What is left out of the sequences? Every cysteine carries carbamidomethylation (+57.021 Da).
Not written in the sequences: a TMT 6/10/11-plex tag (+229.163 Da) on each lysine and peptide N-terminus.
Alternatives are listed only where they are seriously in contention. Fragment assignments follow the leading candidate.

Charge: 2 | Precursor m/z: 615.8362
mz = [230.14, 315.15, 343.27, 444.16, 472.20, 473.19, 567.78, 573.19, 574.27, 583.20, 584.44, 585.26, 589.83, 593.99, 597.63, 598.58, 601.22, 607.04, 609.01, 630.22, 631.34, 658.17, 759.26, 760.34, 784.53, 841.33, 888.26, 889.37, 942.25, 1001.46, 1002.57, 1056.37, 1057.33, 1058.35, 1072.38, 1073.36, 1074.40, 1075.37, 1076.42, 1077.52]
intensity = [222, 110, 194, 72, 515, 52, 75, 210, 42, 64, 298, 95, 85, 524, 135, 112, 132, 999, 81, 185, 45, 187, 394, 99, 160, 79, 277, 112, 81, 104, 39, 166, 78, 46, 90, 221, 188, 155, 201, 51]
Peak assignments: y6 = 601.22; y7 = 658.17; y8 = 759.26; y9 = 888.26; b1 = 343.27; b2 = 472.20; b3 = 573.19; b4 = 630.22; b7 = 841.33; b8 = 942.25; b9 = 1056.37; y6-H2O = 583.20; a1 = 315.15; a2 = 444.16; precursor-H2O²⁺ = 607.04; b2 M+1 = 473.19; b3 M+1 = 574.27; b4 M+1 = 631.34; y8 M+1 = 760.34; y9 M+1 = 889.37; b9 M+1 = 1057.33
Match: LETGPGGTNR (0.99)
Elemental formula: C48[13C]4H88N15[15N]O18
Precursor mass error: +0.9 ppm
Matched intensity: 59%
Bonds covered: 7 of 9
Protein: NHS-like protein 2 (Nhsl2, B1AXH1)
Protein positions: 483-492
Taxon: Mus musculus
Neutral mass: 1229.658 Da
Residues whose order the peaks leave open: P5-G7

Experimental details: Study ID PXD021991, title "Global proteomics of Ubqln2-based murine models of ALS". Species listed for the study: Homo sapiens and Mus musculus. The digestion used trypsin. Precursor fragmentation: CID. Fragment tolerance: 0.5 m/z.